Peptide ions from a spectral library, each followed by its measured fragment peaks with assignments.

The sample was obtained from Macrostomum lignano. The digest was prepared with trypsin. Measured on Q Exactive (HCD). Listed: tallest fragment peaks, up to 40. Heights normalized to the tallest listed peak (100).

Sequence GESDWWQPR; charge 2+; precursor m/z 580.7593
102.055; 15 "E immonium"
116.071; 5
120.081; 12
124.040; 19
129.103; 22
130.065; 14
130.086; 5
132.081; 8
141.066; 62
157.133; 5
158.092; 6 "y1-NH3"
159.077; 82 "a2"
159.085; 6
159.092; 84 "W immonium"
169.133; 5
170.060; 5
175.071; 6
175.119; 34 "y1"
183.149; 10
187.072; 55 "b2"
187.086; 7
228.134; 6
232.111; 5
255.146; 25 "y2-NH3"
256.092; 6 "b3-H2O"
272.172; 100 "y2"
274.103; 7 "b3"
274.118; 6
315.145; 7 "internal WQ"
328.128; 8
345.169; 7
382.220; 6 "y3-H2O"
383.203; 11 "y3-NH3"
389.145; 7 "internal SDW"
400.230; 41 "y3"
586.311; 76 "y4"
753.196; 7
772.390; 48 "y5"
887.412; 13 "y6"
974.447; 24 "y7"
Chance of being right: 0.99

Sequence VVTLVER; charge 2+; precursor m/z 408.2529
101.071; 4
110.072; 5
116.071; 5
120.081; 6
129.102; 21
130.086; 4
136.076; 6
143.118; 4
145.097; 4
147.113; 5
157.134; 5
158.093; 7 "y1-NH3"
171.149; 100 "a2"
173.092; 3
175.119; 55 "y1"
183.113; 3 "internal VT-H2O"
185.165; 4
187.144; 28 "internal TL-CO"
197.128; 3 "internal TL-H2O"
199.145; 22 "b2"
201.123; 10 "internal VT"
210.519; 8
210.532; 11
215.139; 17 "internal TL"
218.150; 4
226.118; 4
229.118; 6 "internal VE"
242.150; 4
269.125; 8
287.135; 12 "y2-NH3"
304.162; 7 "y2"
386.204; 8 "y3-NH3"
403.230; 20 "y3"
516.314; 15 "y4"
544.356; 4
573.336; 6
617.362; 77 "y5"
627.347; 6
698.418; 4 "y6-H2O"
716.430; 10 "y6"
Chance of being right: 0.99